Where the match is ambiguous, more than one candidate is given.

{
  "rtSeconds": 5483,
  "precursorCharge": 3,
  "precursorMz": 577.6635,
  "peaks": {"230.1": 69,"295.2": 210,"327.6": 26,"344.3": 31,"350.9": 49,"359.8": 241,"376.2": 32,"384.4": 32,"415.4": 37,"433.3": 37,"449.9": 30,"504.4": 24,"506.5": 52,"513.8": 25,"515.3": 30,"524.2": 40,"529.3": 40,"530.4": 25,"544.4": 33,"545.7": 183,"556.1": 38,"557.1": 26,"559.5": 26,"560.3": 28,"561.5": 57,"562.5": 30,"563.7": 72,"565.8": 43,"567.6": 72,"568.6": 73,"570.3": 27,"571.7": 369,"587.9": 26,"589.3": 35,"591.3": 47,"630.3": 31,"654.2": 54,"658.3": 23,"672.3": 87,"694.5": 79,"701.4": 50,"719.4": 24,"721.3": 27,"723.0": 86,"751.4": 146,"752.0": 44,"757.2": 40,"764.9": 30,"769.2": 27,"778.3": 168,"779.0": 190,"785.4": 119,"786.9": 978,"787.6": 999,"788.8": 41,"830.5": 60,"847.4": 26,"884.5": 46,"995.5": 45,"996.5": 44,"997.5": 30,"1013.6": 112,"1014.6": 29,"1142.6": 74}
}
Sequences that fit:
* [TMT6plex]-GGPSGSLVEEGK[TMT6plex]R [99%]
PTMs: a TMT 6/10/11-plex tag on the N-terminus and a TMT 6/10/11-plex tag on K12 | Precursor mass error: -2.4 ppm | Intensity explained: 24% | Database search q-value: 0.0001 | Precursor neutral mass: 1729.969 Da | Termini: one end was not made by the enzyme
Annotation: 295.2 -> y3++ | 344.3 -> b2 | 359.8 -> y4++ | 589.3 -> y3 | 672.3 -> b6 | 694.5 -> y11++ | 723.0 -> y12++ | 779.0 -> b12++ | 785.4 -> b7 | 830.5 -> y5-NH3 | 847.4 -> y5 | 884.5 -> b8 | 1013.6 -> b9 | 1014.6 -> b9 iso1 | 1142.6 -> b10

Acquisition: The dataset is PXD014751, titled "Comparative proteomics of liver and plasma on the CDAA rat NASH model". Organism of origin: Rattus norvegicus. Sample details: strain: Han Wistar (RjHan:WI); time: 12 weeks on diet; diet: CDAA and CSAA animals mixed in one TMT plex. Proteolytic enzyme: trypsin. Run on Orbitrap Fusion Lumos, fragmented with CID. Fragment m/z values are accurate only to about 0.5.